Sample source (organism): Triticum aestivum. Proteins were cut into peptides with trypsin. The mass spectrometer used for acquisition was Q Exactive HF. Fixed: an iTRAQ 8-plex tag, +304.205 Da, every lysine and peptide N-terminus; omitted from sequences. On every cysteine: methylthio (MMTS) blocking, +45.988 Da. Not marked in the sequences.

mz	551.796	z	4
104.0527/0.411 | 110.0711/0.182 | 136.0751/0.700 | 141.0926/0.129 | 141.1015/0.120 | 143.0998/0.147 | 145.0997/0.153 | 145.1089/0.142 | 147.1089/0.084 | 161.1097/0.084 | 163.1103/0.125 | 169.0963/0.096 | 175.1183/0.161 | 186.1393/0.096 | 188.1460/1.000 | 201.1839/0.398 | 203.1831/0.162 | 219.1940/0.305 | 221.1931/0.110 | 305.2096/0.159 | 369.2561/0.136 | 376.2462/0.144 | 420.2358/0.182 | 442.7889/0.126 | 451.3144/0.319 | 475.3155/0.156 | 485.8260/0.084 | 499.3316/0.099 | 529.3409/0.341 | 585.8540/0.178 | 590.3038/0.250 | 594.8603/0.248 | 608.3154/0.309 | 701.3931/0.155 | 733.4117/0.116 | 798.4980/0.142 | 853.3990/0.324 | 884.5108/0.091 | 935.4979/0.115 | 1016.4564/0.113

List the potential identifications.
DTSMGGYMSSKK
Chance of being right: 0.90
Other possibilities: -

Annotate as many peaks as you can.
* 104.0527 = Imm-M
* 136.0751 = Imm-Y
* 305.2096 = whole tag
* 420.2358 = b1
* 451.3144 = y1
* 485.8260 = y3^2+
* 529.3409 = y4^2+
* 585.8540 = y5-18^2+
* 590.3038 = b3-18
* 594.8603 = y5^2+
* 608.3154 = b3
* 733.4117 = y8^2+
* 853.3990 = b6
* 1016.4564 = b7

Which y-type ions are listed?
y1, y3, y4, y5 and y8.

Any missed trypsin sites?
Yes, 1; the enzyme did not cut after K11.